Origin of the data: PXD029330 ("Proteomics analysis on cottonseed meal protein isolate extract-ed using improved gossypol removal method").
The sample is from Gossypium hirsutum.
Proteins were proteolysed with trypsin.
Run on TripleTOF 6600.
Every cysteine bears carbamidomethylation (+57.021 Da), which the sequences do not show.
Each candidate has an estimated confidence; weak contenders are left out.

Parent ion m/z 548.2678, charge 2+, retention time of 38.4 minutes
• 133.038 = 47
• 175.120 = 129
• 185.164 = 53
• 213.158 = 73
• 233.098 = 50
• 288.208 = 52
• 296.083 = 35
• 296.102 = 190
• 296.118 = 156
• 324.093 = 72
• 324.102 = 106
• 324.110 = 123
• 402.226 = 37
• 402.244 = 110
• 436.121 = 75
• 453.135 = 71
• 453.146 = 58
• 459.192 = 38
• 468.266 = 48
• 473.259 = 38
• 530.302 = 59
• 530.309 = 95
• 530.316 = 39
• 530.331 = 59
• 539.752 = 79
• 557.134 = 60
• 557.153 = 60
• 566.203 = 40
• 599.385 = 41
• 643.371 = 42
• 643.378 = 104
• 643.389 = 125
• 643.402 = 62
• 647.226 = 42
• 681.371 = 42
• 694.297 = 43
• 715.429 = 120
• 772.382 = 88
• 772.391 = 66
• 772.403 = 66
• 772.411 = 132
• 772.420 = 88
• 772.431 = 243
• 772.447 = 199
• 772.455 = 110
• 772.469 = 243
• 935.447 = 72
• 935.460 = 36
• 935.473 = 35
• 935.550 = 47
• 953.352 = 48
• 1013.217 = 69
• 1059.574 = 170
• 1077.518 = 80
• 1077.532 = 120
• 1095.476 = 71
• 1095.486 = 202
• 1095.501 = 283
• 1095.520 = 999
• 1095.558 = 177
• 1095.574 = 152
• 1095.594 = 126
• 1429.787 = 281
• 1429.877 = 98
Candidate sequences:
1) CYELQNLR (confidence 0.99)
Modifications: only the fixed ones
Molecular formula: C46H74N14O15S
Mass error: +2.9 ppm
Matched intensity: 17%
Bond coverage: 6 of 7
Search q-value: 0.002
Precursor neutral mass: 1094.521 Da
Cleavage: one end was not made by the enzyme
Order not fixed by the main ion series: C1-Y2
Fragment ions: 175.120 [y1] | 288.208 [y2] | 296.102 [a2] | 324.102 [b2] | 402.244 [y3] | 453.146 [b3] | 530.302 [y4] | 539.752 [prec-NH3++] | 643.389 [y5] | 694.297 [b5] | 772.431 [y6]